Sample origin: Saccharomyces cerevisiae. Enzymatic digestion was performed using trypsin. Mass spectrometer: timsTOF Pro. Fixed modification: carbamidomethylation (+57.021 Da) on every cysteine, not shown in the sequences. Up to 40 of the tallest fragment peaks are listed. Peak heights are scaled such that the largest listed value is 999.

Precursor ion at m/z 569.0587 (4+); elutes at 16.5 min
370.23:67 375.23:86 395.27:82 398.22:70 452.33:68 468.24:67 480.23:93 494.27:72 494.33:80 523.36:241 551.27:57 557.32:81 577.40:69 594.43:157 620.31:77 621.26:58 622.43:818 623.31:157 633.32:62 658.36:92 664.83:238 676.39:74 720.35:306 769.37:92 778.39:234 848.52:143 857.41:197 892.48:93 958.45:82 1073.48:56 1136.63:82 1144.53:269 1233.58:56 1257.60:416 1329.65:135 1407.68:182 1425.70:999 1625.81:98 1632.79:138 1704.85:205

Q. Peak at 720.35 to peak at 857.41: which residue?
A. Subtraction gives 137.06, which matches the residue mass of histidine (H) (137.06).

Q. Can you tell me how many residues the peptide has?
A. Peptide length = 21 residues.

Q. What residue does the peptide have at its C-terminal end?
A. R, that is, arginine.

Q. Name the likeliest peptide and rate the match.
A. KPILAVPEPALADTHSEEISR
Conf.: 0.99

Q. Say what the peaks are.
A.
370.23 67 unassigned
375.23 86 y3+
395.27 82 int(PILA)
398.22 70 unassigned
452.33 68 b4+
468.24 67 unassigned
480.23 93 unassigned
494.27 72 unassigned
494.33 80 int(PILAV)
523.36 241 b5+
551.27 57 y15+++
557.32 81 unassigned
577.40 69 unassigned
594.43 157 unassigned
620.31 77 y11-H2O++
621.26 58 unassigned
622.43 818 b6+
623.31 157 unassigned
633.32 62 y5+
658.36 92 unassigned
664.83 238 y12++
676.39 74 unassigned
720.35 306 y6+
769.37 92 y14-NH3++
778.39 234 unassigned
848.52 143 b8+
857.41 197 y7+
892.48 93 unassigned
958.45 82 y8+
1073.48 56 y9+
1136.63 82 unassigned
1144.53 269 y10+
1233.58 56 unassigned
1257.60 416 y11+
1329.65 135 unassigned
1407.68 182 y13-H2O+
1425.70 999 y13+
1625.81 98 unassigned
1632.79 138 unassigned
1704.85 205 unassigned

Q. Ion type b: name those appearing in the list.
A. b4, b5, b6 and b8.